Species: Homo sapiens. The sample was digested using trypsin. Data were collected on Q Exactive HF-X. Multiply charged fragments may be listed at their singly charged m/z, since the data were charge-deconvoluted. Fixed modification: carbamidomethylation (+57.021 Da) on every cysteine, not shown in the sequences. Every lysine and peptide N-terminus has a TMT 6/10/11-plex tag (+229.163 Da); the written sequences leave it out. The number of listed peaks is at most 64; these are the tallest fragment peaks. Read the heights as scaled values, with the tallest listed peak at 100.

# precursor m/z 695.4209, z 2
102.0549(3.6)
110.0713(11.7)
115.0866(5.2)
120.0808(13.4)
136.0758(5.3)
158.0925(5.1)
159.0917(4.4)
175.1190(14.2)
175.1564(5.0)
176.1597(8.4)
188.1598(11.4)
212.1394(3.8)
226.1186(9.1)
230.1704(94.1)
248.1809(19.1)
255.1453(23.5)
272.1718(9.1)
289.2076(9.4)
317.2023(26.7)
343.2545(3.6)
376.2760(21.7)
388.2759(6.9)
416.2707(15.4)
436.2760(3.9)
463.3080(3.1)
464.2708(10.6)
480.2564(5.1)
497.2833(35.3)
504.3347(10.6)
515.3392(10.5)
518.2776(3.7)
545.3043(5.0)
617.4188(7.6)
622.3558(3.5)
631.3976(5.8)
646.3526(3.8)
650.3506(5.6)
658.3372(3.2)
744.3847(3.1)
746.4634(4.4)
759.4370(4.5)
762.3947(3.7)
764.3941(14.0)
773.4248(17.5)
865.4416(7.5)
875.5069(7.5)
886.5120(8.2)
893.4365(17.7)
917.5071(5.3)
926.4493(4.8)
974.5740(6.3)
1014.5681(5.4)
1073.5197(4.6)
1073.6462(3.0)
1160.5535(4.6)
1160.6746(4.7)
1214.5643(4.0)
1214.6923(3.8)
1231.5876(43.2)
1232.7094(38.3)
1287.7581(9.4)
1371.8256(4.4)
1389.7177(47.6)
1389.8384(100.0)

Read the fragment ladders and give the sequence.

The precursor appears at m/z 695.4209 with charge 2+; its neutral mass is 1388.827 Da.

y series, C-terminal residue first, counted from water plus a proton (19.018):
y1 376.2760: +357.2582 = K(+229.16)
y2 504.3347: +128.0587 = Q
y3 617.4188: +113.0841 = L/I
y4 746.4634: +129.0446 = E
y5 875.5069: +129.0435 = E
y6 974.5740: +99.0671 = V
y7 1073.6462: +99.0722 = V
From the last y ion up to MH+: 316.19 = S with the terminal +229.16

b series, read from the N-terminus, beginning at a proton (1.007):
b1 317.2023: +316.1950 = S with the terminal +229.16
b2 416.2707: +99.0684 = V
b3 515.3392: +99.0685 = V
b5 773.4248: +258.0856 = maybe E + E
b6 886.5120: +113.0872 = L/I
b7 1014.5681: +128.0561 = Q
The last b ion falls 357.26 short of MH+ minus water, which corresponds to K(+229.16)

The spectrum matches SVVEEIQK, whose calculated mass is 1388.828 Da. The masses do not tell L from I, so that choice is not read from the ladders.

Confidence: 99%
What each peak is:
102.0549,imm E
230.1704,tag ion
289.2076,a1
317.2023,b1
376.2760,y1
388.2759,a2
416.2707,b2
504.3347,y2
515.3392,b3
617.4188,y3
746.4634,y4
773.4248,b5
875.5069,y5
886.5120,b6
974.5740,y6
1014.5681,b7
1073.6462,y7
1389.8384,p